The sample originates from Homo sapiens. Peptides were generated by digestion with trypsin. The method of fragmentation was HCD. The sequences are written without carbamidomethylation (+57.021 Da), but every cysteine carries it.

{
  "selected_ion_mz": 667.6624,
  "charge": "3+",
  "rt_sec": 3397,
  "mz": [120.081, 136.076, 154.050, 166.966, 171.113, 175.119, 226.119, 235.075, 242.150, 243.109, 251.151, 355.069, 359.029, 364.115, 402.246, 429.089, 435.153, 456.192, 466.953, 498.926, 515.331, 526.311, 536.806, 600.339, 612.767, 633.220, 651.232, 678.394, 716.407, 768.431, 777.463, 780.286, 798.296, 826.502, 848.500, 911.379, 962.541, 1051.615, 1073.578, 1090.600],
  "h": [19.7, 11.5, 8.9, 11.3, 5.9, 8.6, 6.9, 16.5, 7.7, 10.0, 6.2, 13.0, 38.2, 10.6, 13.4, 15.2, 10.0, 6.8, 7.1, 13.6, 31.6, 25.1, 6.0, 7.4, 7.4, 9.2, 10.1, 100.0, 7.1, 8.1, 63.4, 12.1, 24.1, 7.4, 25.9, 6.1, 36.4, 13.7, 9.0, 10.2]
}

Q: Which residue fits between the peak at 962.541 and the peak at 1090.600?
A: Observed difference: 128.059. Matching residue: glutamine (Q). Residue mass: 128.059.

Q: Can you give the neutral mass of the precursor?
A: Computed: 1999.965 Da. Method: (m/z − 1.00728) × 3.

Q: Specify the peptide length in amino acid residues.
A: The peptide is 17 residues long.

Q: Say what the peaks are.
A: 120.081 imm. F | 136.076 imm. Y | 171.113 internal-AV | 175.119 y1 | 235.075 b2 | 242.150 internal-LQ | 243.109 internal-QN | 364.115 b3 | 402.246 y3 | 435.153 b4 | 515.331 y4 | 633.220 b6-H2O | 651.232 b6 | 678.394 y5 | 777.463 y6 | 780.286 b7-H2O | 798.296 b7 | 848.500 y7 | 911.379 b8 | 962.541 y8 | 1073.578 y9-NH3 | 1090.600 y9

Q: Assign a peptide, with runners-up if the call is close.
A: SM(+15.99)EASEFLQNAVYINLR, 0.99

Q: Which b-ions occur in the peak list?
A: b2, b3, b4, b6, b7 and b8.

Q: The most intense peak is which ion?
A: m/z 678.394 corresponds to y5, i.e. the last 5 residues (YINLR), charge 1+.

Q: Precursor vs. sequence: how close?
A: A theoretical m/z of 667.6631 puts the error at -1.0 ppm.

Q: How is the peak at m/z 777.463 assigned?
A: m/z 777.463 is due to y6, that is, the last 6 residues (VYINLR), charge 1+.